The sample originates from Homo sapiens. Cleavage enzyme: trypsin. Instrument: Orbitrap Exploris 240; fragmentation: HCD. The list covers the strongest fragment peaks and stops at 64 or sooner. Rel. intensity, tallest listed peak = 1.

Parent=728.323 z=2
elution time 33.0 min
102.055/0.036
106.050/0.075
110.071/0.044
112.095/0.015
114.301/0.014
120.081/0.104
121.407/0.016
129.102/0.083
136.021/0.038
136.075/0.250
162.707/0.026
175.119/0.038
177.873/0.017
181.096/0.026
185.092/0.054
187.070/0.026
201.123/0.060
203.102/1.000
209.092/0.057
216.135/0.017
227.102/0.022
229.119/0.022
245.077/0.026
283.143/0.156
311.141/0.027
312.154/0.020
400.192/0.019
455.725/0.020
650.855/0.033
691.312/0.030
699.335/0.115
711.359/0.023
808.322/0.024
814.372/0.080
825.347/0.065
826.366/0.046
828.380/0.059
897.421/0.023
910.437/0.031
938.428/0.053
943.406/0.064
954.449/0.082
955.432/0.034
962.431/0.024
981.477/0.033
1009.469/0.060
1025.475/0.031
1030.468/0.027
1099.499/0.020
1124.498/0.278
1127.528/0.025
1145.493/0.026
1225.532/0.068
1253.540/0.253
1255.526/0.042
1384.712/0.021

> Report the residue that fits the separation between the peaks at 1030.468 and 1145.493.
A difference of 115.025 is observed; it matches aspartate (D), residue mass 115.027.

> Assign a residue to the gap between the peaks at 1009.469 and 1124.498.
The spacing comes out at 115.029. That corresponds to aspartate (D), residue mass 115.027.

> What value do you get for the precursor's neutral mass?
By the relation M = (m/z − 1.00728) × 2, M is 1454.631 Da.

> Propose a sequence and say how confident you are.
YFDQRDLADEPS (confidence 99%)

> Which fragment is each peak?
[(102.055, "imm. E"), (106.050, "y1"), (120.081, "imm. F"), (136.075, "imm. Y"), (185.092, "y2-H2O"), (187.070, "AD internal"), (201.123, "DL-CO internal"), (203.102, "y2"), (209.092, "EP-H2O internal"), (227.102, "EP internal"), (229.119, "DL internal"), (245.077, "DE internal"), (283.143, "a2"), (311.141, "b2"), (400.192, "DQR internal"), (808.322, "b6-NH3"), (825.347, "b6"), (910.437, "a7"), (938.428, "b7"), (981.477, "a8"), (1009.469, "b8"), (1030.468, "y9"), (1124.498, "b9"), (1145.493, "y10"), (1253.540, "b10")]

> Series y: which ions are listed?
y1, y2, y9 and y10.